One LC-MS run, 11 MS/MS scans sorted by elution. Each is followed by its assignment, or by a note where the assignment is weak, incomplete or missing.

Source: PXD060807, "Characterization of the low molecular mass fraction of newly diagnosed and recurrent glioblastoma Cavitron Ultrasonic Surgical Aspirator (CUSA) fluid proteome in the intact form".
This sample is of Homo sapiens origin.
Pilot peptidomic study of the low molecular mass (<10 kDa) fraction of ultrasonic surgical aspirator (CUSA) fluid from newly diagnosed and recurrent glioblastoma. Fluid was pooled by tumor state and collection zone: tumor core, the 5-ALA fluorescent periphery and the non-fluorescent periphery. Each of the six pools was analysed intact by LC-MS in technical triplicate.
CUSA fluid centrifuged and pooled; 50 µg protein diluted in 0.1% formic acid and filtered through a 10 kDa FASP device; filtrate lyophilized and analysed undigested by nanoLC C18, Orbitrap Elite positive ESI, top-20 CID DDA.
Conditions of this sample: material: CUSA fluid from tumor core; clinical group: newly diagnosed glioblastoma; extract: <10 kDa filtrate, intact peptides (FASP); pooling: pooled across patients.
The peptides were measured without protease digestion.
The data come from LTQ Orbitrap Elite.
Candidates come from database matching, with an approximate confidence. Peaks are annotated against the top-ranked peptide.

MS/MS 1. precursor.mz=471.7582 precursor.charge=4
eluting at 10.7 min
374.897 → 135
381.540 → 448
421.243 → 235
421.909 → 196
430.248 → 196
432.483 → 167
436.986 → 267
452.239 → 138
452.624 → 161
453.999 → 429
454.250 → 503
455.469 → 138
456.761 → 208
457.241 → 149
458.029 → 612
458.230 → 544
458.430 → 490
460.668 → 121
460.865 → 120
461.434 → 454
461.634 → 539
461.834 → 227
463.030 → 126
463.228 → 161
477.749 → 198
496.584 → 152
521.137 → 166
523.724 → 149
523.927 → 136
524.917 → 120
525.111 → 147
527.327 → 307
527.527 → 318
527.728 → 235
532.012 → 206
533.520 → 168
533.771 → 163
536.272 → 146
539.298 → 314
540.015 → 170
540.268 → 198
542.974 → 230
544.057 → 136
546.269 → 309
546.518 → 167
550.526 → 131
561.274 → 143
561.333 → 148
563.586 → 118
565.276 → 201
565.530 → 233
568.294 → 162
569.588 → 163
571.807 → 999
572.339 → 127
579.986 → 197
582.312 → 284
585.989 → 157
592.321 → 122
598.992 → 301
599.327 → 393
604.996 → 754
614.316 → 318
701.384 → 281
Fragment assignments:
- 572.339: y5
- 701.384: y6 +E
- 571.807: y10^2
- 381.540: y10^3
- 542.974: y14^3
- 585.989: y15^3 +E
- 604.996: y16^3 +G
- 453.999: y16^4
- 614.316: b6
- 477.749: b9^2 +KPD
- 592.321: b11^2 +TK
- 598.992: b16^3
- 456.761: y8-H2O^2
- 454.250: y16^4+i
- 599.327: b16^3+i
Ranked matches:
1. AGEKVEKPDTKEKKPEA (confidence 99%)
Mods: none | Formula: C81H138N22O29 | Order not fixed by the main ion series: K4-E6, P8-D9, T10-K11, K13-E16

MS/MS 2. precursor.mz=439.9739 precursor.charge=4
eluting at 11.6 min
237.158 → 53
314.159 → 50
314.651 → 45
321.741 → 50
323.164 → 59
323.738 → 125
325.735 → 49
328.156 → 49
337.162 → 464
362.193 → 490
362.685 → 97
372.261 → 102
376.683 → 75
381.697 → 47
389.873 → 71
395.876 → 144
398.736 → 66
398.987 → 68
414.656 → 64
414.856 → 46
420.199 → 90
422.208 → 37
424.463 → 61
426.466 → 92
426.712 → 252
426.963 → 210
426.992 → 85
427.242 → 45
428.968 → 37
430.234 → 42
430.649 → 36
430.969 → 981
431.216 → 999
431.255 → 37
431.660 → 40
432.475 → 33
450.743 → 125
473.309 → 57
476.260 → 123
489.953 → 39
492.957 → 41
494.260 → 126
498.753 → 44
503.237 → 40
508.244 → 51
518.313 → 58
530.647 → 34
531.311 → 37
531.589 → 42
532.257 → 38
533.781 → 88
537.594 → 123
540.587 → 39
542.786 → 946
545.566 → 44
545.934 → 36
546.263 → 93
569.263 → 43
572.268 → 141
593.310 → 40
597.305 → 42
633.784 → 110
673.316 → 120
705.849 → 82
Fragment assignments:
- 372.261: y3 +PKK
- 473.309: y4 +T
- 237.158: y4^2
- 450.743: y8^2
- 494.260: y9^2 +S
- 542.786: y10^2 +P
- 362.193: y10^3
- 593.310: y11^2 +T
- 395.876: y11^3
- 572.268: b6
- 673.316: b7 +T
- 337.162: b7^2
- 537.594: b16^3
- 533.781: y10-H2O^2
- 705.849: y14-H2O^2
- 328.156: b7-H2O^2
- 376.683: b8-H2O^2
- 420.199: b9-H2O^2
- 569.263: b12-H2O^2
- 633.784: b13-H2O^2
Ranked matches:
1. KAEDGATPSPSNETPKK (confidence 90%)
Mods: none | Formula: C73H121N21O29 | Order not fixed by the main ion series: K1-A6, P10-E13, P15-K16

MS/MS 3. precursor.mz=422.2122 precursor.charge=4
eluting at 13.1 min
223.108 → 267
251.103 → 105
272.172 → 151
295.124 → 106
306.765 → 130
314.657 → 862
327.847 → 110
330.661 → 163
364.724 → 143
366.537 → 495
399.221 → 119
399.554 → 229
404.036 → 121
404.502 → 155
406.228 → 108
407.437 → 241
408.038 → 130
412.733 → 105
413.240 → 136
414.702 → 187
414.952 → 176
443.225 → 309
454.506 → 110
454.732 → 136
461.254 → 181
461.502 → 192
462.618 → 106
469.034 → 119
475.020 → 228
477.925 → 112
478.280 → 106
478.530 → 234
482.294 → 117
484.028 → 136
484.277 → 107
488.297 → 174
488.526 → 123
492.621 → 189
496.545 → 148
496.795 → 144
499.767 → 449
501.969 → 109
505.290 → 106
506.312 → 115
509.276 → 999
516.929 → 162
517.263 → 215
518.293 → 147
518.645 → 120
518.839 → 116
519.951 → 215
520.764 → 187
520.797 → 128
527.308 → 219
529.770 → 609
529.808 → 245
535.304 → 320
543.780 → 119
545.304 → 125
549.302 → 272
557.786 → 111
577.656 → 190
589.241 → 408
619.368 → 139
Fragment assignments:
- 314.657: y5^2
- 443.225: y7^2 +KE
- 499.767: y8^2 +I
- 549.302: y9^2 +V
- 366.537: y9^3
- 589.241: b5
- 295.124: b5^2
- 529.770: b9^2
- 520.764: b9-H2O^2
- 399.221: GEVI internal
Ranked matches:
1. MRDGEVIKESKQEH (confidence 75%)

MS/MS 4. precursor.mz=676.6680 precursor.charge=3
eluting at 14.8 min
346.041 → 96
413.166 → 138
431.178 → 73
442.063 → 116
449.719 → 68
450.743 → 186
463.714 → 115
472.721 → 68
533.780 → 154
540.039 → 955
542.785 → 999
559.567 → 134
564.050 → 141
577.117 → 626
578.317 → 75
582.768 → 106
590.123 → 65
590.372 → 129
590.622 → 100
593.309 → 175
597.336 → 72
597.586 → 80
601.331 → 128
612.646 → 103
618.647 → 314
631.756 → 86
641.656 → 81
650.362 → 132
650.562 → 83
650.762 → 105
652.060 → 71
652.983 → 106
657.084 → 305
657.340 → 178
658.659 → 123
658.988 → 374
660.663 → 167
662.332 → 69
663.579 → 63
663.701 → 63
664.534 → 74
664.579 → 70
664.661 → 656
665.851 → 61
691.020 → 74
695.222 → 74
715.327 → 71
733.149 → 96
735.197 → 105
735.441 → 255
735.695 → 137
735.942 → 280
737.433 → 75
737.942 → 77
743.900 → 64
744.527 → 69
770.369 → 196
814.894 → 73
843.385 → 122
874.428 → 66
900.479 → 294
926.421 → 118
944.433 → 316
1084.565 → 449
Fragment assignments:
- 900.479: y8
- 450.743: y8^2
- 1084.565: y10 +PS
- 542.785: y10^2
- 593.309: y11^2 +T
- 657.340: y13^2 +GA
- 814.894: y16^2 +AED
- 618.647: y18^3 +PK
- 715.327: b7
- 843.385: b9 +GA
- 944.433: b10 +T
- 472.721: b10^2
- 533.780: y10-H2O^2
- 770.369: y15-H2O^2
- 926.421: b10-H2O
- 463.714: b10-H2O^2
Ranked matches:
1. SSPKAEDGATPSPSNETPKK (confidence 90%)
Mods: none | Formula: C84H138N24O34 | Order not fixed by the main ion series: P3-K4, A5-D7, G8-A9, P11-S12, P13-K20

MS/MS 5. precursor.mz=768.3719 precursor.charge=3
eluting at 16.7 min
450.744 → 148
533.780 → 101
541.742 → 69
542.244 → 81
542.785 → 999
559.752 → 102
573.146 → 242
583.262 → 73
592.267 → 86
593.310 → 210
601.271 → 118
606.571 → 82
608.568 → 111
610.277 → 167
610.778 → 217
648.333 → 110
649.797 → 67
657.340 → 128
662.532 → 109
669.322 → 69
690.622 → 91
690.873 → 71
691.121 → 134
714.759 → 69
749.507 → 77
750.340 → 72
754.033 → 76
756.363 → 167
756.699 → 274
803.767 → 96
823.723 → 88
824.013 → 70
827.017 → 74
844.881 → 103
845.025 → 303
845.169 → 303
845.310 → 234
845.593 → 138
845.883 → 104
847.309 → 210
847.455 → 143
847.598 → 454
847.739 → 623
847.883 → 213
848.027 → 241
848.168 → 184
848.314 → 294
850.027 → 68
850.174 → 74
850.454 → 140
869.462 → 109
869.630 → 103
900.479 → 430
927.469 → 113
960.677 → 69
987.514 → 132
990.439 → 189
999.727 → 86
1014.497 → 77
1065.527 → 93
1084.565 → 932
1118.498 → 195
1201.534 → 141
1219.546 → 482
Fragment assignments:
- 900.479: y8
- 450.744: y8^2
- 987.514: y9 +S
- 1084.565: y10 +P
- 542.785: y10^2
- 593.310: y11^2 +T
- 657.340: y13^2 +GA
- 927.469: y18^2
- 1014.497: y20^2 +SS
- 990.439: b10
- 1118.498: b12 +GA
- 559.752: b12^2
- 1219.546: b13 +T
- 610.277: b13^2
- 533.780: y10-H2O^2
- 648.333: y13-H2O^2
- 1201.534: b13-H2O
- 601.271: b13-H2O^2
- 649.797: b14-H2O^2
- 610.778: b13^2+i
Ranked matches:
1. SSTSSPKAEDGATPSPSNETPKK (confidence 90%)
Mods: none | Formula: C94H155N27O40 | Order not fixed by the main ion series: S1-T3, P6-D10, G11-A12, P16-K23

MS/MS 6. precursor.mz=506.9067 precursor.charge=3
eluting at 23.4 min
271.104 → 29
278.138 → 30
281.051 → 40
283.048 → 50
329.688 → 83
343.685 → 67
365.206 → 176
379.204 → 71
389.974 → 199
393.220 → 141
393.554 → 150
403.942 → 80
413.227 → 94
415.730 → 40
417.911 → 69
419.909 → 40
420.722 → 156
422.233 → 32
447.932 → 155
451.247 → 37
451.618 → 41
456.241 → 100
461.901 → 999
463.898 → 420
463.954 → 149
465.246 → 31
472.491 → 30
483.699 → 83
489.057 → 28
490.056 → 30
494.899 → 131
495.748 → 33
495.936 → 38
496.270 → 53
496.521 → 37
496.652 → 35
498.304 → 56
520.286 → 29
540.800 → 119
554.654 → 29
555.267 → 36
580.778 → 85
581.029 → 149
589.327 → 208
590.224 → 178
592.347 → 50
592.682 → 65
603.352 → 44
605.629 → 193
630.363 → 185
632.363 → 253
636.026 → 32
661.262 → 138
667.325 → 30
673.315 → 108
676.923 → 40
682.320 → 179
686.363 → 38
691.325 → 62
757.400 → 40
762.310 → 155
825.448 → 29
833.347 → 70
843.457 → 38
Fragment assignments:
- 271.104: y2 +DH
- 590.224: y5 +STM
- 661.262: y6 +A
- 762.310: y7 +T
- 833.347: y8 +A
- 691.325: y13^2
- 686.363: b6
- 343.685: b6^2
- 757.400: b7 +A
- 379.204: b7^2
- 465.246: b9^2 +TA
- 682.320: b13^2
- 555.267: b5-H2O
- 278.138: b5-H2O^2
- 420.722: b8-H2O^2
- 456.241: b9-H2O^2
- 673.315: b13-H2O^2
Ranked matches:
1. HGSKYLATASTMDH (confidence 99%)
Mods: none | Formula: C64H99N19O22S | Order not fixed by the main ion series: G2-L6, S10-M12

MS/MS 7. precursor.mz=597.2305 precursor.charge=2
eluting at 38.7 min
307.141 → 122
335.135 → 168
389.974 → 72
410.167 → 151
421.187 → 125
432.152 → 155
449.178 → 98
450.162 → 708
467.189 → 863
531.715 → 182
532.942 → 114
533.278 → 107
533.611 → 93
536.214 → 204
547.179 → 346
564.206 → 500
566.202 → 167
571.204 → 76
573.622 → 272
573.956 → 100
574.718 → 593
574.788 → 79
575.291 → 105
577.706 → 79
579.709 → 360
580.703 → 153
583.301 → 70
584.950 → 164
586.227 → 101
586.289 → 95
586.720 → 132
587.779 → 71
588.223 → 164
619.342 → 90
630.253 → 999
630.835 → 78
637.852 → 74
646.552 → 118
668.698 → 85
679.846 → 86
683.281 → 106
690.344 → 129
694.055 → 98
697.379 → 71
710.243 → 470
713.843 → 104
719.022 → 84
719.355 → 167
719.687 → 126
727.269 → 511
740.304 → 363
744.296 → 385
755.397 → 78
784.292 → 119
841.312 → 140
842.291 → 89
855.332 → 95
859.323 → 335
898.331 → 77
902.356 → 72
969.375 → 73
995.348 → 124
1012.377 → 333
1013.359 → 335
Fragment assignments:
- 410.167: y4
- 467.189: y5 +G
- 630.253: y6 +Y
- 744.296: y7 +N
- 859.323: y8 +D
- 335.135: b4
- 450.162: b5 +D
- 564.206: b6 +N
- 727.269: b7 +Y
- 784.292: b8 +G
- 841.312: b9 +G
- 898.331: b10 +G
- 1012.377: b11 +N
- 842.291: y8-NH3
- 432.152: b5-H2O
- 547.179: b6-NH3
- 710.243: b7-NH3
- 995.348: b11-NH3
- 307.141: a4
- 536.214: a6
- 588.223: p-H2O^2
Ranked matches:
1. GGGYDNYGGGNY (confidence 99%)
Mods: none | Formula: C51H64N14O20 | Order not fixed by the main ion series: G1-Y4

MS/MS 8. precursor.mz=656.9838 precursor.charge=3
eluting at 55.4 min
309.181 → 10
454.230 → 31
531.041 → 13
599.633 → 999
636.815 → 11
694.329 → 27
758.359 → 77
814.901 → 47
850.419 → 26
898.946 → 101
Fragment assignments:
- 636.815: y11^2
- 694.329: y12^2 +D
- 758.359: y13^2 +Q
- 814.901: y14^2 +L
- 850.419: y15^2 +A
- 898.946: y16^2 +P
- 599.633: y16^3
- 454.230: b5
Ranked matches:
1. GDPALQDAGDSSRKEYFI (confidence 90%)
Mods: none | Formula: C85H129N23O31 | Order not fixed by the main ion series: G1-D2, A8-I18

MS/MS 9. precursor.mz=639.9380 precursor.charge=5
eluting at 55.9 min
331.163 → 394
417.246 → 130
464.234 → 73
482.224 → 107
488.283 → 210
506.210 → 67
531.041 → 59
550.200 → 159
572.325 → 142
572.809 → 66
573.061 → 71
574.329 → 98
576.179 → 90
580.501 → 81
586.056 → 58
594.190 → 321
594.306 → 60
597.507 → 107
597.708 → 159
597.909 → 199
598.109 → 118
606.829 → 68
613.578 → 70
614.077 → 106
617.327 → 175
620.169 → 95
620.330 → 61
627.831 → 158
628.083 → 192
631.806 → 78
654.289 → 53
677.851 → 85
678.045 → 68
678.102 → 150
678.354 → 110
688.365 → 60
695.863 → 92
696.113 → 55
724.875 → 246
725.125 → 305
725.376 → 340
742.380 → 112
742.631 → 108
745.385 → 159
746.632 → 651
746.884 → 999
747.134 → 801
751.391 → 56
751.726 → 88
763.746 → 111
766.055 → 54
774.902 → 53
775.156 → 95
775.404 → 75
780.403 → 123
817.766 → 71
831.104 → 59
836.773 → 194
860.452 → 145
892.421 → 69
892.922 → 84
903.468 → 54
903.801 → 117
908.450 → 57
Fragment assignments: -
Ranked matches: unidentified

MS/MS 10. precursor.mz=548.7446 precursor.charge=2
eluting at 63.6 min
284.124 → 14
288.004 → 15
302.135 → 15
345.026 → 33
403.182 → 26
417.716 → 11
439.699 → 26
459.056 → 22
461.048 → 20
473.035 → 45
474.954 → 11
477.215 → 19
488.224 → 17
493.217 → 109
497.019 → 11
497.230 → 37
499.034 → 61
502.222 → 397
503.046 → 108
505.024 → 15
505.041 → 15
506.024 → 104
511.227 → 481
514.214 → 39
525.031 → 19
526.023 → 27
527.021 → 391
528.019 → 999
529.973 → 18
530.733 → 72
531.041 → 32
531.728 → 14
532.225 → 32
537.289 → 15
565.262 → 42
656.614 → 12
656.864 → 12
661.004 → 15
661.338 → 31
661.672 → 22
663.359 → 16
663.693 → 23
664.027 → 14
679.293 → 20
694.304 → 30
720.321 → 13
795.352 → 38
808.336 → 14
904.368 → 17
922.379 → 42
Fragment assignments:
- 565.262: y5
- 694.304: y6 +E
- 795.352: y7 +T
- 302.135: b3 +[+42.0106]-TSA
- 403.182: b4 +T
- 532.225: b5 +E
- 679.293: b6 +F
- 808.336: b7 +E
- 922.379: b8 +N
- 284.124: b3-H2O
- 514.214: b5-H2O
- 904.368: b8-H2O
Ranked matches:
1. [+42.0106]-TSATEFENVG (confidence 90%)
Mods: acetylation on the N-terminus | Formula: C46H69N11O20 | Order not fixed by the main ion series: T1-A3, V9-G10

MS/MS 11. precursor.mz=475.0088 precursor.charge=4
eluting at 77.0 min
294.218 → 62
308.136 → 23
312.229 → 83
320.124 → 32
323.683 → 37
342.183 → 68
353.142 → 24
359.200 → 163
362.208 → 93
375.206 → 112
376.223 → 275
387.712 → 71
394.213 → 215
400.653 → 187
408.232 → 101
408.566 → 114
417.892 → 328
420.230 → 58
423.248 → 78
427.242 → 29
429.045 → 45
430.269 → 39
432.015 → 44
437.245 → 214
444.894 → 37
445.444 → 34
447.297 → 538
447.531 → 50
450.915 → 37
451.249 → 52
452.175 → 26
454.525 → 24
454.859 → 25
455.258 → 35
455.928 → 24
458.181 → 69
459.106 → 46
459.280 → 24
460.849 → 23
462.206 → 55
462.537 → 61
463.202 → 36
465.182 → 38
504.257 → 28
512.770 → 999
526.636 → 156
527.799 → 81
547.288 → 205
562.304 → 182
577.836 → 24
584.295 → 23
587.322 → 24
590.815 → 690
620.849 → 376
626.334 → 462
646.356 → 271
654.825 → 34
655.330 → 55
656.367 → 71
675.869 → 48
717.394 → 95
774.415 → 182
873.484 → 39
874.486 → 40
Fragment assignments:
- 562.304: y9^2
- 375.206: y9^3
- 590.815: y10^2 +G
- 394.213: y10^3
- 626.334: y11^2 +A
- 417.892: y11^3
- 675.869: y12^2 +V
- 450.915: y12^3
- 547.288: b5
- 646.356: b6 +V
- 323.683: b6^2
- 717.394: b7 +A
- 359.200: b7^2
- 774.415: b8 +G
- 387.712: b8^2
- 451.249: y12^3+i
Ranked matches:
1. DKGVFVAGYESLKKNEI (confidence 90%)
Mods: none | Formula: C86H137N21O27 | Order not fixed by the main ion series: D1-F5, Y9-I17